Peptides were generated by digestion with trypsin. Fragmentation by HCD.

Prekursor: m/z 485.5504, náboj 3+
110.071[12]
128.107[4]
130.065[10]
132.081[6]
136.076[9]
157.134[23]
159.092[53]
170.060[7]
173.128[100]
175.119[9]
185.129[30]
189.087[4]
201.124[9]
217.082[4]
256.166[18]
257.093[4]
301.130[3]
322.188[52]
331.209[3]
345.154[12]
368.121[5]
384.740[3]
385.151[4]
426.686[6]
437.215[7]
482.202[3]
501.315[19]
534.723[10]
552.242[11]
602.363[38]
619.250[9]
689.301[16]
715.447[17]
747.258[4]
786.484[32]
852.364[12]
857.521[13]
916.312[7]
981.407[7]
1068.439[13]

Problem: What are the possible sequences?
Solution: SLWSEYHDDFR [confident]

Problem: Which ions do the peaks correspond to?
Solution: 110.07 [imm H], 136.08 [imm Y], 159.09 [imm W], 173.13 [a2], 175.12 [y1], 189.09 [int SE-CO], 201.12 [b2], 217.08 [int SE], 301.13 [int YH], 322.19 [y2], 345.15 [y5++], 368.12 [int HDD], 426.69 [y6++], 437.22 [y3], 482.20 [y7-H2O++], 534.72 [y8++], 552.24 [y4], 619.25 [y9-NH3++], 689.30 [y5], 852.36 [y6], 981.41 [y7], 1068.44 [y8]

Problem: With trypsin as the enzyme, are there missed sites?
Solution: No.

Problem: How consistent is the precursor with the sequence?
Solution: By calculation the m/z is 485.5494, which means an error of +2.1 ppm.

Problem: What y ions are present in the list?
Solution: y1, y2, y3, y4, y5, y6, y7 and y8.

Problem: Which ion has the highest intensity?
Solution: What appears at m/z 173.128 is a2, namely the first 2 residues (SL), charge 1+, minus CO.